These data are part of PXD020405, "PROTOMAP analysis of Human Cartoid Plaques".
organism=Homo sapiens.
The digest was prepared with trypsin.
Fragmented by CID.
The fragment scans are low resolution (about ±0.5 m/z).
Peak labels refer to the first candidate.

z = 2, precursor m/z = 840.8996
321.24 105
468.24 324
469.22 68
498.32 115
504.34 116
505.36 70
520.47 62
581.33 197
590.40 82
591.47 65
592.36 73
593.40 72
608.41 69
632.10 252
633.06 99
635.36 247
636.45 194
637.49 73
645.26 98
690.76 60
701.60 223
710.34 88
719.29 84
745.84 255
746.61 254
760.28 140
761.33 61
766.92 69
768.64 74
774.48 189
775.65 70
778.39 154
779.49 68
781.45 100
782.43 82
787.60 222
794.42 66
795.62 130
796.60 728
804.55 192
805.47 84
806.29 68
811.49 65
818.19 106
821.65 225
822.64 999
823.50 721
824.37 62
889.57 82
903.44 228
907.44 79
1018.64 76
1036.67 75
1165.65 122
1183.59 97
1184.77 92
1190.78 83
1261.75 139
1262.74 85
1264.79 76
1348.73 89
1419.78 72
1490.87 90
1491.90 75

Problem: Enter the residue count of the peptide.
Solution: 17 residues.

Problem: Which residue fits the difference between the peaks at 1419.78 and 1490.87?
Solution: Peak-to-peak difference 71.09; matches alanine (A), residue mass 71.04.

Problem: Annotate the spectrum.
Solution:
m/z 498.32: b_5
m/z 645.26: b_6
m/z 774.48: b_7
m/z 775.65: b_7 M+1
m/z 778.39: y_9
m/z 779.49: y_9 M+1
m/z 903.44: b_8
m/z 907.44: y_10
m/z 1183.59: y_12
m/z 1261.75: b_12
m/z 1262.74: b_12 M+1
m/z 1348.73: b_13
m/z 1419.78: b_14
m/z 1490.87: b_15
m/z 1491.90: b_15 M+1

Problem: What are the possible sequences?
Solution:
- AVLDVFEEGTEASAATA (prob. 0.99)

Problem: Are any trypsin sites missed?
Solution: Missed cleavages: none.

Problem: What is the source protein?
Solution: Alpha-1-antichymotrypsin (SERPINA3, P01011), residues 361 to 377.

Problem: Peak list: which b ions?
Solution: b5, b6, b7, b8, b12, b13, b14 and b15.